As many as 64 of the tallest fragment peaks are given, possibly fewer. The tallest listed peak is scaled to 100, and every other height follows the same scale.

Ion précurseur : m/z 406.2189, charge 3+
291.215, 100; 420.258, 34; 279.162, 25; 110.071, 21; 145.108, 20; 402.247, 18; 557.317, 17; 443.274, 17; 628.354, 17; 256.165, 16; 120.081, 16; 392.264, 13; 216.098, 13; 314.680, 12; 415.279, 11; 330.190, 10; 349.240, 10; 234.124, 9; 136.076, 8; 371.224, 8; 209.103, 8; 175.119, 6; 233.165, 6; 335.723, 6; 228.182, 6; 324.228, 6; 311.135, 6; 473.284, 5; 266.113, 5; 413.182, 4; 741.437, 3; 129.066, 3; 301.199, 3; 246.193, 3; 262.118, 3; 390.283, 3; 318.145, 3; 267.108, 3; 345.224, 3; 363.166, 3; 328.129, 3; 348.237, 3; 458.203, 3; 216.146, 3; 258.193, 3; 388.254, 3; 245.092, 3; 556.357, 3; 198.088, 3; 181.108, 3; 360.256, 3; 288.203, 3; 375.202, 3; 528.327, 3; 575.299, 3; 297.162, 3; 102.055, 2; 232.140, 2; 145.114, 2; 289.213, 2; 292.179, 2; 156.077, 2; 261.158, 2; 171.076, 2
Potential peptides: {"(ac)-ATNFLAHEK(itraq4)": "99%"}
Modified residues: acetylation on the N-terminus and an iTRAQ 4-plex tag on K9
Share of listed intensity explained: 65%
Bond coverage: 5 of 8
Protein match: Elongation factor 1-delta (Eef1d, P57776)
Taxon: Mus musculus
Ions assigned:
291.215, 100 = y1+; 420.258, 34 = y2+; 279.162, 25 = y3++; 110.071, 21 = immonium H; 145.108, 20 = intact tag; 402.247, 18 = y2-H2O+; 557.317, 17 = y3+; 443.274, 17 = none; 628.354, 17 = y4+; 256.165, 16 = none; 120.081, 16 = immonium F; 392.264, 13 = none; 216.098, 13 = int(TN); 314.680, 12 = y4++; 415.279, 11 = none; 330.190, 10 = none; 349.240, 10 = none; 234.124, 9 = int(NF-CO); 136.076, 8 = none; 371.224, 8 = y5++; 209.103, 8 = int(AH); 175.119, 6 = none; 233.165, 6 = int(FL-CO); 335.723, 6 = none; 228.182, 6 = none; 324.228, 6 = none; 311.135, 6 = b3-H2O+; 473.284, 5 = none; 266.113, 5 = none; 413.182, 4 = none; 741.437, 3 = y5+; 129.066, 3 = none; 301.199, 3 = none; 246.193, 3 = none; 262.118, 3 = int(NF); 390.283, 3 = none; 318.145, 3 = none; 267.108, 3 = int(HE); 345.224, 3 = none; 363.166, 3 = int(TNF); 328.129, 3 = none; 348.237, 3 = none; 458.203, 3 = b4-H2O+; 216.146, 3 = none; 258.193, 3 = none; 388.254, 3 = none; 245.092, 3 = none; 556.357, 3 = none; 198.088, 3 = int(TN-H2O); 181.108, 3 = int(AH-CO); 360.256, 3 = none; 288.203, 3 = none; 375.202, 3 = int(NFL); 528.327, 3 = none; 575.299, 3 = none; 297.162, 3 = none; 102.055, 2 = immonium E; 232.140, 2 = none; 145.114, 2 = none; 289.213, 2 = none; 292.179, 2 = none; 156.077, 2 = none; 261.158, 2 = int(FL); 171.076, 2 = none

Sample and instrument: organism=Mus musculus. Peptides were produced with trypsin as the protease. Acquisition instrument: Q Exactive.